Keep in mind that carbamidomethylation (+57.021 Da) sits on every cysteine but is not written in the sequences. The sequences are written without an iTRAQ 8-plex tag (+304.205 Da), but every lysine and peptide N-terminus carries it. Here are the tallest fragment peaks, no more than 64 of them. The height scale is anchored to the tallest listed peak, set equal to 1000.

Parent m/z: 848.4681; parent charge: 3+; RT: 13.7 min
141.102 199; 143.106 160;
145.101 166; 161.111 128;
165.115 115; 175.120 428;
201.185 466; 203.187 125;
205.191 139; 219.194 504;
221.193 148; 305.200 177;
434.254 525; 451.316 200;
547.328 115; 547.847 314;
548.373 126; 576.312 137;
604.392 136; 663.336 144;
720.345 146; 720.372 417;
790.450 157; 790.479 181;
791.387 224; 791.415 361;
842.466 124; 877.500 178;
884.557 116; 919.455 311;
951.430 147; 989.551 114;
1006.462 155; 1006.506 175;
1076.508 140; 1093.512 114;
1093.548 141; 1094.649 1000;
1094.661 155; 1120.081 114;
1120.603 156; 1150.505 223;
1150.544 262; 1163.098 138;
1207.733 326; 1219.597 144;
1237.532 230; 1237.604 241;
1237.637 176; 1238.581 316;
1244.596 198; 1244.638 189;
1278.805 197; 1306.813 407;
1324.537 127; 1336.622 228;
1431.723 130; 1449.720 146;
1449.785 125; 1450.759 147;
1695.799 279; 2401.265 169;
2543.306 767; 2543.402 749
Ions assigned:
175.120 → y1
434.254 → b1
547.847 → b4^2
576.312 → y6
663.336 → y7
720.372 → y8
791.387 → y9
842.466 → parent-18^3
919.455 → y10
1006.506 → y11
1076.508 → y12-17
1093.512 → y12
1094.661 → b4
1120.081 → b18-17^2
1150.544 → y13
1207.733 → b5
1306.813 → b6
1336.622 → y15
1431.723 → y16-18
1449.720 → y16
Possible sequences:
- EKLDLVSGSSQAGSSGGSLR, 98%
Modifications: only the fixed ones | Bond coverage: 13 of 19 | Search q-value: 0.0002 | Measured neutral mass: 2542.382 Da | Order not shown by the fragments: K2-D4, S15-L19

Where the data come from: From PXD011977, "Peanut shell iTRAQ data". The sample is from Arachis hypogaea. Recorded for this sample: run type: fraction series; material: shell; extract: high-pH reversed-phase peptide fraction; itraq channels: mixed treatment conditions. Enzyme used for proteolysis: trypsin. Spectra from TripleTOF 5600.